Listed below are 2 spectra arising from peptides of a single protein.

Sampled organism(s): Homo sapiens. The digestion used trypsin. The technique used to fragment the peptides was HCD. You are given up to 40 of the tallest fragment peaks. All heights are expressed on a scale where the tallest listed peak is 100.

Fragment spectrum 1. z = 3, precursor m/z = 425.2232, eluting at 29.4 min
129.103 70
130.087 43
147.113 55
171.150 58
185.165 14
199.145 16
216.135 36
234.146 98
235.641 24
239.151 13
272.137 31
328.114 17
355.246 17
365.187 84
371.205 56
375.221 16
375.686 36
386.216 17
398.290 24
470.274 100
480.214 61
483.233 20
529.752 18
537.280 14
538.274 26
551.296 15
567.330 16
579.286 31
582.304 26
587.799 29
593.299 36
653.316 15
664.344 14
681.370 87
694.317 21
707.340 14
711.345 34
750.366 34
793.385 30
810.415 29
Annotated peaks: 147.113 is y1 +K; 234.146 is y2 +S; 365.187 is y3 +M; 480.214 is y4 +N(deam); 593.299 is y5 +L; 707.340 is y6 +N; 587.799 is y10^2+; 199.145 is b2 +VV; 355.246 is b3 +R; 470.274 is b4 +D; 235.641 is b4^2+; 567.330 is b5 +P; 681.370 is b6 +N; 129.103 is y1-H2O; 130.087 is y1-NH3; 216.135 is y2-H2O; 529.752 is y9-NH3^2+; 579.286 is y10-NH3^2+; 664.344 is b6-NH3; 171.150 is a2; 272.137 is int RD; 371.205 is int VRD; 483.233 is int RDPN
First choice: VVRDPNLN(deam)MSK - 99%

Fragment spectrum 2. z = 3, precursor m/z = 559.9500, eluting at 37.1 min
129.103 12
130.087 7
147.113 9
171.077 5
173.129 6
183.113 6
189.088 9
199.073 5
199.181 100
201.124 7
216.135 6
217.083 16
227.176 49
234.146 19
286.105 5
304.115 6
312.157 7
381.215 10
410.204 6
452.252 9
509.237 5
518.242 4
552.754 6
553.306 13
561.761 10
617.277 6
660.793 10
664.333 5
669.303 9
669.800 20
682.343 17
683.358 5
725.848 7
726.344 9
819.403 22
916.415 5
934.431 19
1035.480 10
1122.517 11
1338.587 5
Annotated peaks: 147.113 is y1 +K; 234.146 is y2 +S; 381.215 is y3 +F; 452.252 is y4 +A; 553.306 is y5 +T; 682.343 is y6 +E; 819.403 is y7 +H; 410.204 is y7^2+; 934.431 is y8 +N(deam); 1035.480 is y9 +T; 518.242 is y9^2+; 1122.517 is y10 +S; 561.761 is y10^2+; 1338.587 is y12 +SE; 669.800 is y12^2+; 726.344 is y13^2+ +I; 227.176 is b2 +IL; 129.103 is y1-H2O; 130.087 is y1-NH3; 216.135 is y2-H2O; 664.333 is y6-H2O; 916.415 is y8-H2O; 509.237 is y9-H2O^2+; 552.754 is y10-H2O^2+; 617.277 is y11-H2O^2+; 660.793 is y12-H2O^2+; 199.181 is a2; 171.077 is int ST-H2O; 173.129 is int IS-CO; 183.113 is int IS-H2O; 189.088 is int ST; 199.073 is int SE-H2O; 201.124 is int IS; 217.083 is int SE; 286.105 is int SES-H2O; 304.115 is int SES
First choice: ILISESTN(deam)HETAFSK - 99%

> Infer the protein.
Potassium voltage-gated channel subfamily A member 10 (KCNA10, Q16322).

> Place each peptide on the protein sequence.
ILISESTNHETAFSK (51-65), VVRDPNLNMSK (249-259).

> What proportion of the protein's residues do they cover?
Together they cover 26 out of 511 residues (5%).